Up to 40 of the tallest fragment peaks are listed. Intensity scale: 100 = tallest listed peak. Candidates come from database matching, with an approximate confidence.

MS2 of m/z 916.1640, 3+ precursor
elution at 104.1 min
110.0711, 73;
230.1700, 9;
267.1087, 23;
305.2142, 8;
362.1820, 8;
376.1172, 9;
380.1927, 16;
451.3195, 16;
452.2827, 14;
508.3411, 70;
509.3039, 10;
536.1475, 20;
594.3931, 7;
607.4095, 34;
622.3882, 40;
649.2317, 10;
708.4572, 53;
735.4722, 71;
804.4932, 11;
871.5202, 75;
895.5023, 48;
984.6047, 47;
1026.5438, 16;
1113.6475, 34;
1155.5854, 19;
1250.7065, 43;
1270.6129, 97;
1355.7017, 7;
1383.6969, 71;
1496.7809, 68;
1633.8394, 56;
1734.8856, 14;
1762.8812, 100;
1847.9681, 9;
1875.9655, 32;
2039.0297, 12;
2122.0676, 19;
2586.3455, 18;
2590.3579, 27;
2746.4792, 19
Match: [+304.2071]-FGIIC[+57.0215]MEDLIHEIYTVGK[+304.2071]
Estimated confidence: 99%
Modifications: a TMTpro tag on the N-terminus, carbamidomethylation on C5 and a TMTpro tag on K18; Bonds covered: 17 of 17; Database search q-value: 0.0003
Labelled peaks: 451.3195 is y1+; 508.3411 is y2+; 607.4095 is y3+; 708.4572 is y4+; 871.5202 is y5+; 984.6047 is y6+; 1113.6475 is y7+; 1250.7065 is y8+; 452.2827 is b1+; 509.3039 is b2+; 622.3882 is b3+; 735.4722 is b4+; 895.5023 is b5+; 1026.5438 is b6+; 1155.5854 is b7+; 1270.6129 is b8+; 1383.6969 is b9+; 1496.7809 is b10+; 1633.8394 is b11+; 1762.8812 is b12+; 1875.9655 is b13+; 2039.0297 is b14+; 2122.0676 is b15-H2O+; 594.3931 is a3+; 1355.7017 is a9+; 1734.8856 is a12+; 1847.9681 is a13+; 2746.4792 is precursor+; 267.1087 is int(HE); 362.1820 is int(IHE-H2O); 376.1172 is int(MED); 380.1927 is int(IHE); 536.1475 is int(C[+57.0215]MED); 110.0711 is immonium H; 305.2142 is tag ion

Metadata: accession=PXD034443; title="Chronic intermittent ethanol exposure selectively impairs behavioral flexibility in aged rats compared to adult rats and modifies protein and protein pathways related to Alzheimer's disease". This one is from Rattus norvegicus. Experimental condition: material: hippocampus; time: young adult (8 weeks old at start); tmt mix: ethanol gavage and water gavage rats; fraction: 15. Enzymatic digestion was performed using trypsin. Mass spectrometer: Q Exactive HF.